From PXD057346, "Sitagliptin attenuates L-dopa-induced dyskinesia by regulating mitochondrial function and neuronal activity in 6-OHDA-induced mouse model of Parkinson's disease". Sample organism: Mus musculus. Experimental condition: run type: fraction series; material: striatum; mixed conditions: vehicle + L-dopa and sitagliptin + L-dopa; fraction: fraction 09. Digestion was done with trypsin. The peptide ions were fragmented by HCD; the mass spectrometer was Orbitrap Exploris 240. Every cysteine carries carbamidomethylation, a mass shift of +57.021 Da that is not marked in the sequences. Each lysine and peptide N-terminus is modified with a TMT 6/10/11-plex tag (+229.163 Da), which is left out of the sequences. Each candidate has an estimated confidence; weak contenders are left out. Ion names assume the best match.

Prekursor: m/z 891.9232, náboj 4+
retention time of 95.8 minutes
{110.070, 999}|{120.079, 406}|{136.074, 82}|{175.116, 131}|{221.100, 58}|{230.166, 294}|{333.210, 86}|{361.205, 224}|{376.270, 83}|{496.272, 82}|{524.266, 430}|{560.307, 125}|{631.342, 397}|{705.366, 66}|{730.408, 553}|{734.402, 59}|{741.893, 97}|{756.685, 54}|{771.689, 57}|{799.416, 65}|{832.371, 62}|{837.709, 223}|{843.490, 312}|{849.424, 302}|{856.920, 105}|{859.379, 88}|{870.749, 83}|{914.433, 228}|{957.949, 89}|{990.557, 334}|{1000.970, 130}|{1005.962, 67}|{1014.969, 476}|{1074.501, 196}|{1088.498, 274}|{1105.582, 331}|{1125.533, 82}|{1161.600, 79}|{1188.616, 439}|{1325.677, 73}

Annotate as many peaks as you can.
y1+ +R: 175.12
y5+: 560.31
y6+ +A: 631.34
y7+ +V: 730.41
y8+ +I: 843.49
y9+ +F: 990.56
y10+ +D: 1105.58
b1+ +M: 361.21
b2+ +Y: 524.27
b4+ +PI: 734.40
b5+ +D: 849.42
b7+ +FE: 1125.53
b8++ +K: 741.89
b10++ +DD: 856.92
b11++ +D: 914.43
b12++ +S: 957.95
b13++ +N: 1014.97
b14++ +F: 1088.50
b15+++ +H: 771.69
y11-CH4SO+: 1188.62
y12-CH4SO+: 1325.68
b13-H2O++: 1005.96
a1+: 333.21
a2+: 496.27
immonium H: 110.07
immonium F: 120.08
immonium Y: 136.07
intact tag: 230.17

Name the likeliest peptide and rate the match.
MYPIDFEKDDDSNFHM[+15.9949]DFIVAASNLR
Posterior probability: 99%
Competing matches: nothing close

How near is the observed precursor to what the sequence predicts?
Calculated m/z: 891.9349; error: -13.2 ppm.

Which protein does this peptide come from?
Ubiquitin-like modifier-activating enzyme 1 Y (Uba1y, P31254), residues 844 to 869; number of other genes with the same peptide: 1.

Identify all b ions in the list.
b1, b2, b4, b5, b7, b8, b10, b11, b12, b13, b14 and b15.